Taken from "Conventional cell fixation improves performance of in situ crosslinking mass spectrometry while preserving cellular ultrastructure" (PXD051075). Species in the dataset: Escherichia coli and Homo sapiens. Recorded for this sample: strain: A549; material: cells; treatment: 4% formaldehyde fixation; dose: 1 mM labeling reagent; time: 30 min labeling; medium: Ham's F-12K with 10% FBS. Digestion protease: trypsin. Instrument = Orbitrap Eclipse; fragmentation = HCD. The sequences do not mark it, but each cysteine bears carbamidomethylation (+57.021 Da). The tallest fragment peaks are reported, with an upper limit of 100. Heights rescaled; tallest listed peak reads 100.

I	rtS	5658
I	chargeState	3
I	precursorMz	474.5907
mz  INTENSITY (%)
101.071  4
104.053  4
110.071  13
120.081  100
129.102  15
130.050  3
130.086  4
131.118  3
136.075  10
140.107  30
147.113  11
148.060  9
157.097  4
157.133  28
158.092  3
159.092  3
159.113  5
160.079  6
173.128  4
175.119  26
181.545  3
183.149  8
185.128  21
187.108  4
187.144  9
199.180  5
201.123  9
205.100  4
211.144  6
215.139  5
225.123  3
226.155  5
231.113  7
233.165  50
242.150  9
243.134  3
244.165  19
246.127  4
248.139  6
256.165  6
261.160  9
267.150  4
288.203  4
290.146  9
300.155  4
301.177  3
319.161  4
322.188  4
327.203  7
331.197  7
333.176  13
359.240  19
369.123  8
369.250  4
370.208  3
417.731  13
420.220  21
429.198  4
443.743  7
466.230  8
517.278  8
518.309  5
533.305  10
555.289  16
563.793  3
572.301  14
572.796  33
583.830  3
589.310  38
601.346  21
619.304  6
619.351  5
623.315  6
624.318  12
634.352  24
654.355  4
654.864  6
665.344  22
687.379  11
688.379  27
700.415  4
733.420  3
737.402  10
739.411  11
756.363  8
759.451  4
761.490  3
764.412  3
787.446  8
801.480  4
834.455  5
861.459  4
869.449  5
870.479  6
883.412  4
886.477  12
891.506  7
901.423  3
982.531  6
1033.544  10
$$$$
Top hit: FLQFFK(+56.03)HSSPK, 90%
PTMs: propionylation on K6 | Molecular formula: C70H100N16O16 | Calculated monoisotopic mass: 1420.7503 Da | Mass error: -0.0 ppm | Explained intensity: 38% | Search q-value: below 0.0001 | Measured neutral mass: 1420.750 Da
Marked peaks: 147.113 y1 +K, 244.165 y2 +P, 331.197 y3 +S, 555.289 y5 +HS, 739.411 y6 +K(+56.03), 370.208 y6++, 886.477 y7 +F, 443.743 y7++, 1033.544 y8 +F, 517.278 y8++, 261.160 b2 +FL, 129.102 y1-H2O, 130.086 y1-NH3, 226.155 y2-H2O, 157.097 y3-H2O++, 869.449 y7-NH3, 572.301 y9-H2O++, 572.796 y9-NH3++, 665.344 b5-H2O, 233.165 a2, 101.071 immonium Q, 110.071 immonium H, 120.081 immonium F